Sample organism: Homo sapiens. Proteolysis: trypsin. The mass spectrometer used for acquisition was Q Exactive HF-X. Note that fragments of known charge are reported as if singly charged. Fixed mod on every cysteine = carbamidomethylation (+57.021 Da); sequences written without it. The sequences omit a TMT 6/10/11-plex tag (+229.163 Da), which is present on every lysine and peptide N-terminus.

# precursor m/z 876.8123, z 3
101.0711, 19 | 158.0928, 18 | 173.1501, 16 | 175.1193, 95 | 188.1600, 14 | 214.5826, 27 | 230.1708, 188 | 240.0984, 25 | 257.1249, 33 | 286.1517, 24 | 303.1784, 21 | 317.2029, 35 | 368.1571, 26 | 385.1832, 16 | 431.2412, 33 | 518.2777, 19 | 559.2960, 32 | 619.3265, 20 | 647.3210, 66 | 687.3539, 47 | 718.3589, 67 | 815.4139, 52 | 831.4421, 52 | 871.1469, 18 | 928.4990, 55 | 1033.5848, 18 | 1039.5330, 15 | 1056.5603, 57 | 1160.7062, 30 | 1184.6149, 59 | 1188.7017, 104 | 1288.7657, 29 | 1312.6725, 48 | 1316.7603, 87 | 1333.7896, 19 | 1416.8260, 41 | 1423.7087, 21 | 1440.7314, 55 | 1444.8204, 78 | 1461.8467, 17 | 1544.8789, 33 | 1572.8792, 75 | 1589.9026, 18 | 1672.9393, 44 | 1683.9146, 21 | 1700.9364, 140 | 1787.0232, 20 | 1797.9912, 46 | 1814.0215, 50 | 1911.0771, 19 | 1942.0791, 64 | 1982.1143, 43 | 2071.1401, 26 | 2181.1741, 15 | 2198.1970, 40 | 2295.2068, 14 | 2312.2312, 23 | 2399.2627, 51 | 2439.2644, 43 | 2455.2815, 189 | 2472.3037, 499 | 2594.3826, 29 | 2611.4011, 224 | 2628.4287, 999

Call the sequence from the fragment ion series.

The precursor ion (m/z 876.8123, charge 3+) has a neutral mass of 2627.415 Da.

Reading from the C-terminal end, the y series starts at water plus a proton (19.018):
y1 175.1193: +156.1015 = R
y2 303.1784: +128.0591 = Q
y4 559.2960: +256.1176 = maybe Q + Q
y5 687.3539: +128.0579 = Q
y6 815.4139: +128.0600 = Q
y7 928.4990: +113.0851 = L/I
y8 1056.5603: +128.0613 = Q
y9 1184.6149: +128.0546 = Q
y10 1312.6725: +128.0576 = Q
y11 1440.7314: +128.0589 = Q
y12 1797.9912: +357.2598 = K(+229.16)
y13 1911.0771: +113.0859 = L/I
y14 1982.1143: +71.0372 = A
y 2312.2312: +330.1169 = unidentified residues
From the final y ion to the whole peptide (MH+): 316.19 = S with the terminal +229.16

b series from the N-terminal end, starting value H+ (1.007):
b1 317.2029: +316.1956 = S with the terminal +229.16
b2 431.2412: +114.0383 = N
b3 518.2777: +87.0365 = S
b4 647.3210: +129.0433 = E
b5 718.3589: +71.0379 = A
b6 831.4421: +113.0832 = L/I
b7 1188.7017: +357.2596 = K(+229.16)
b8 1316.7603: +128.0586 = Q
b9 1444.8204: +128.0601 = Q
b10 1572.8792: +128.0588 = Q
b11 1700.9364: +128.0572 = Q
b12 1814.0215: +113.0851 = L/I
b13 1942.0791: +128.0576 = Q
b15 2198.1970: +256.1179 = maybe Q + Q
MH+ - H2O - last b ion: 412.21 = unidentified residues

The complement of y 559.2960 lies 128.06 from b 2198.1970: Q
The complement of y 303.1784 lies 128.05 from b 2198.1970: Q

Peptide matched to the spectrum: SNSEALKQQQQLQQQQQR, computed mass 2627.415 Da. The masses do not tell L from I, so that choice is not read from the ladders.

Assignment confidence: firm, 99%
Interpreted peaks: 101.07 -> imm(Q) | 158.09 -> y1-NH3 | 175.12 -> y1 | 230.17 -> intact tag | 286.15 -> y2-NH3 | 303.18 -> y2 | 317.20 -> b1 | 385.18 -> int QQQ | 431.24 -> b2 | 518.28 -> b3 | 559.30 -> y4 | 619.33 -> a4 | 647.32 -> b4 | 687.35 -> y5 | 718.36 -> b5 | 815.41 -> y6 | 831.44 -> b6 | 871.15 -> parent-NH3^3+ | 928.50 -> y7 | 1039.53 -> y8-NH3 | 1056.56 -> y8 | 1160.71 -> a7 | 1184.61 -> y9 | 1188.70 -> b7 | 1288.77 -> a8 | 1312.67 -> y10 | 1316.76 -> b8 | 1416.83 -> a9 | 1423.71 -> y11-NH3 | 1440.73 -> y11 | 1444.82 -> b9 | 1544.88 -> a10 | 1572.88 -> b10 | 1672.94 -> a11 | 1683.91 -> b11-NH3 | 1700.94 -> b11 | 1797.99 -> y12 | 1814.02 -> b12 | 1911.08 -> y13 | 1942.08 -> b13 | 1982.11 -> y14 | 2181.17 -> b15-NH3 | 2198.20 -> b15 | 2295.21 -> y17-NH3 | 2312.23 -> y17 | 2628.43 -> parent